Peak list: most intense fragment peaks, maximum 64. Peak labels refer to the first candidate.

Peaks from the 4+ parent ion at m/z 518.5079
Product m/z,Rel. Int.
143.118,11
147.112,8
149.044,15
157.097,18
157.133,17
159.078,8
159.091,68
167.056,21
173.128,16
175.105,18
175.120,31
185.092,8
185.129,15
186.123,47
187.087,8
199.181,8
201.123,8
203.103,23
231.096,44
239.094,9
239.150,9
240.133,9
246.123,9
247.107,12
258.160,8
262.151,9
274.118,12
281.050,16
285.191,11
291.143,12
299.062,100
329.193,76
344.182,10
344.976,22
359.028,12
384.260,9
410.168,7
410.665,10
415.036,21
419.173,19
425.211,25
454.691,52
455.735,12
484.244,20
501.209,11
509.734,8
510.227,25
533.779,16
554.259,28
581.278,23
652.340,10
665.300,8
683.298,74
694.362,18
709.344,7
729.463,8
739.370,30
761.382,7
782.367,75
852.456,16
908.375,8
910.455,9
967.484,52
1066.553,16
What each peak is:
y1 175.120
y2 262.151
y3 425.211
y7 910.455
y7^2 455.735
y8 967.484
y8^2 484.244
y9 1066.553
y9^2 533.779
b2 203.103
b11^2 581.278
b2-H2O 185.092
a2 175.105
Imm-W 159.091
Interpretation: TTQKEGSSWVGEVEKYSR, probability 90%
Molecular formula: C89H139N25O32; Calculated monoisotopic mass: 2070.0018 Da; Mass error: +0.3 ppm; Matched intensity: 24%; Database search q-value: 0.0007; Order taken from the database: Q3-W9, E12-K15

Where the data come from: The peptides come from proteins digested with trypsin. For these measurements the instrument was Q Exactive and fragmentation was done by HCD.